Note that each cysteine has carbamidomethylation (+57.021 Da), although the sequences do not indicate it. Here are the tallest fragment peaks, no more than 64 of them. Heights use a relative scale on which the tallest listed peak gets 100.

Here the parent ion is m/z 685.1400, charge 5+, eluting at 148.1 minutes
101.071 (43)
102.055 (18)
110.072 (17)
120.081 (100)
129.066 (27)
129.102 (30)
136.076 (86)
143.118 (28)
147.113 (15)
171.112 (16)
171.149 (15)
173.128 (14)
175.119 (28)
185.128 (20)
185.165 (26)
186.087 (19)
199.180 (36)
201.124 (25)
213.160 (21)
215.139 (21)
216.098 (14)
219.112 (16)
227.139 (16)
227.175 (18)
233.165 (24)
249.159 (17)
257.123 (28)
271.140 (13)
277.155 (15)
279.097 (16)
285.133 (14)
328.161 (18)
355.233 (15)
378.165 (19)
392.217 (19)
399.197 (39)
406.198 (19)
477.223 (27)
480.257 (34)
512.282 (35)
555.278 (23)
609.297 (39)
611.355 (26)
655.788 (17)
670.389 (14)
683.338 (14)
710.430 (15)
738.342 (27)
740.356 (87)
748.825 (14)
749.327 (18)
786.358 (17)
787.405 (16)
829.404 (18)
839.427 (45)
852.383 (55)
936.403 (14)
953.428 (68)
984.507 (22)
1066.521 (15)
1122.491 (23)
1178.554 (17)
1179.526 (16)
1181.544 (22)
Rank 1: FHEFHSPALEDADFENKPMILLVGQYSTGK isolated at M+1
Certainty: fair
Other contenders: FHEFHSPALEDADFEN[Deamidated]KPMILLVGQYSTGK (speculative)
Protein: EH domain-containing protein 4 (EHD4, Q9H223)
Protein positions: 45-74
Identified fragments (best match): imm Q = 101.071, imm E = 102.055, imm H = 110.072, imm F = 120.081, y1-H2O+ = 129.102, imm Y = 136.076, y1+ = 147.113, b2+ = 285.133, y4+ = 392.217, b8++ = 477.223, y5+ = 555.278, b11++ = 655.788, y6+ = 683.338, y7+ = 740.356, b13++ = 748.825, b13++ isotope = 749.327, y8+ = 839.427, b8+ = 953.428, b9+ = 1066.521, b20++ = 1178.554
Probably co-isolated: GAQAAIVVYDITNEESFAR, charge 3, m/z 685.34; its peaks: b2+ = 129.066, y1+ = 175.119, b3+ = 257.123, b4+ = 328.161, b5+ = 399.197, y4+ = 480.257, b6+ = 512.282, y5+ = 609.297, b7+ = 611.355, y6+ = 738.342, y7+ = 852.383, y10+ = 1181.544

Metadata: The biological source of the sample is Homo sapiens. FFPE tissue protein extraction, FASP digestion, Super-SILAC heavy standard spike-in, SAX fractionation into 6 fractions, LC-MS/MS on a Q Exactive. Sample details: material: prostate tissue, FFPE radical prostatectomy; method: Super-SILAC spike-in standard, Q Exactive; extract: whole cell protein extract, FASP digest, SAX fractionation. Protein cleavage by trypsin. The experiment used HCD for fragmentation.